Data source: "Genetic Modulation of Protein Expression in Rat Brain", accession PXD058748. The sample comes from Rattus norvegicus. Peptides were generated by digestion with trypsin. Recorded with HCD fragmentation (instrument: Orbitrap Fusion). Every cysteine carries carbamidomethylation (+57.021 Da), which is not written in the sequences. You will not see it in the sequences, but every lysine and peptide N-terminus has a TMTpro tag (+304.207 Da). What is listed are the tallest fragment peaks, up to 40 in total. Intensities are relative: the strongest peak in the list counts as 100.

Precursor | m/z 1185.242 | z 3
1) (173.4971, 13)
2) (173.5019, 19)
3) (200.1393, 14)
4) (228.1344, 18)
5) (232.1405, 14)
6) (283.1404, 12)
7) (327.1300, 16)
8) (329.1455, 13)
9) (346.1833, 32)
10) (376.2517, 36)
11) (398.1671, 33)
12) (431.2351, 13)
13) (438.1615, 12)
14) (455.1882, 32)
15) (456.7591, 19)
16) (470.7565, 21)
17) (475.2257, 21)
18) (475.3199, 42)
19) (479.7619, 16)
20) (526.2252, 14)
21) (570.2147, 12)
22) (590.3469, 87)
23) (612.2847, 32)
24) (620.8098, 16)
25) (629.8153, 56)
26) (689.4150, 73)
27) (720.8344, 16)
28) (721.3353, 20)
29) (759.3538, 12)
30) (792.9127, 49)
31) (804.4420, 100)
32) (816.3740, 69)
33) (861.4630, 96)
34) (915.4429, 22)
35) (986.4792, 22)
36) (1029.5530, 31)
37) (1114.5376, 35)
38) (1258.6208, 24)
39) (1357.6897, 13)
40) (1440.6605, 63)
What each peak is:
* 200.1393 = internal NL-CO
* 228.1344 = internal NL
* 232.1405 = y2+
* 283.1404 = internal PAN
* 327.1300 = internal PND
* 329.1455 = internal NDV
* 346.1833 = y3+
* 376.2517 = b1+
* 398.1671 = internal PAND
* 455.1882 = internal PNDQ
* 475.2257 = y4+
* 475.3199 = b2+
* 526.2252 = internal PNDQA
* 590.3469 = b3+
* 612.2847 = y5+
* 689.4150 = b4+
* 720.8344 = y13++
* 721.3353 = y13++ isotope
* 759.3538 = y6+
* 804.4420 = b5+
* 816.3740 = y7+
* 861.4630 = b6+
* 915.4429 = y8+
* 986.4792 = y9+
* 1029.5530 = b8+
* 1114.5376 = y10+
* 1258.6208 = b10+
* 1357.6897 = b11+
* 1440.6605 = y13+
Proposed sequence: AVDVDGPANDVNLETVAEPNDQAVGFHENGR, 99%
Molecular formula: C144[13C]7H234N42[15N]2O55
Calculated monoisotopic mass: 3552.7042 Da
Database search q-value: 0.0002
From protein: non-specific serine/threonine protein kinase (Slk, A6JHQ8)
Species: Rattus norvegicus
Neutral mass: 3552.704 Da